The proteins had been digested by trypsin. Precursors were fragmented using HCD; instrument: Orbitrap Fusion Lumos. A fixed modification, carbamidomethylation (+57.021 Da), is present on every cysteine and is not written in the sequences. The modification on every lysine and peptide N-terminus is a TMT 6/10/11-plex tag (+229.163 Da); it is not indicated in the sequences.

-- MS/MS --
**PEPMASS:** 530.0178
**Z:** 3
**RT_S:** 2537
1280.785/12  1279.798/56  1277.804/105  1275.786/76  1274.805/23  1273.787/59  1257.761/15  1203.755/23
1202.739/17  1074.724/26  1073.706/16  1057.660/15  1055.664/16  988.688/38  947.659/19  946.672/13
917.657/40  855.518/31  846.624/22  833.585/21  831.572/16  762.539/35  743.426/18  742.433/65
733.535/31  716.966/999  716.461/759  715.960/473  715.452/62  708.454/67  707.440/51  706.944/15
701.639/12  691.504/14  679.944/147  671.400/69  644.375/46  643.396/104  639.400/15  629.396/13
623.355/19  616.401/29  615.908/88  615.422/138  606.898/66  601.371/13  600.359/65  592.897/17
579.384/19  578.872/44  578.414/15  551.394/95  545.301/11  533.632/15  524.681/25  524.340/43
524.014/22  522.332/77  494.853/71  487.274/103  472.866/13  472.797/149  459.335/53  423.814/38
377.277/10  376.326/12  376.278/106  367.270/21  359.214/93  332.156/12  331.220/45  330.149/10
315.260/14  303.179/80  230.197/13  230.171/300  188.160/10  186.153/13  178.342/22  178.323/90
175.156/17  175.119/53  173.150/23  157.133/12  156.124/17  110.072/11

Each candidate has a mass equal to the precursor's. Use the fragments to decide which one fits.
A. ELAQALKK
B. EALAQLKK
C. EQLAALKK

C

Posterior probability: 0.99
Fragment ions:
intact tag: 230.171
a(1): 331.220
b(1): 359.214
y(2)(2+): 367.270
y(1): 376.278
y(3)(2+): 423.814
y(4)(2+): 459.335
b(2): 487.274
y(5)(2+): 494.853
parent-H2O(3+): 524.014
parent-NH3(3+): 524.340
y(6)(2+): 551.394
b(3): 600.359
b(7)(2+): 606.898
y(7)(2+): 615.422
a(4): 643.396
b(4): 671.400
y(2): 733.535
b(5): 742.433
y(3): 846.624
b(6): 855.518
y(4): 917.657
y(5): 988.688